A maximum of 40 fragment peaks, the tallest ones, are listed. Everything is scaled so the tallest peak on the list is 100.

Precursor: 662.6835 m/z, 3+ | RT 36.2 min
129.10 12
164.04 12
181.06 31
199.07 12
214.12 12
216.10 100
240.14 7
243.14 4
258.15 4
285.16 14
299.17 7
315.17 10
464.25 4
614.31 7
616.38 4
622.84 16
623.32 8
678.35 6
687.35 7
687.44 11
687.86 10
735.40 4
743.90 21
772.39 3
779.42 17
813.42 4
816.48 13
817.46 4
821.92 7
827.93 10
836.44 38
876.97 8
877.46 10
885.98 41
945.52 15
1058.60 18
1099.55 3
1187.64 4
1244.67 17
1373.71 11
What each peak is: {"y5": 687.44, "y6 +E": 816.48, "y7 +E": 945.52, "y8 +L": 1058.60, "y9 +E": 1187.64, "y10 +G": 1244.67, "y10^2+": 622.84, "y11 +E": 1373.71, "y12^2+ +L": 743.90, "y13^2+ +A": 779.42, "y14^2+ +N": 836.44, "y15^2+ +V": 885.98, "b2 +SQ": 216.10, "b3 +V": 315.17, "y1-H2O": 129.10, "y2-NH3": 258.15, "y11-H2O^2+": 678.35, "y14-NH3^2+": 827.93, "y15-H2O^2+": 876.97, "y15-NH3^2+": 877.46, "b2-NH3": 199.07, "internal VN": 214.12, "internal LE": 243.14, "internal VNA": 285.16, "internal NAL": 299.17}
Top candidate: SQVNALEGELEEQRKQK
Match probability: 99%
Lower-ranked matches: n/a
PTMs: none
Protein: Huntingtin-interacting protein 1-related protein (HIP1R, O75146)
Location: 386-402

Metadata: Sample: Homo sapiens. The sample was digested using trypsin. Tandem mass spectra were obtained by HCD.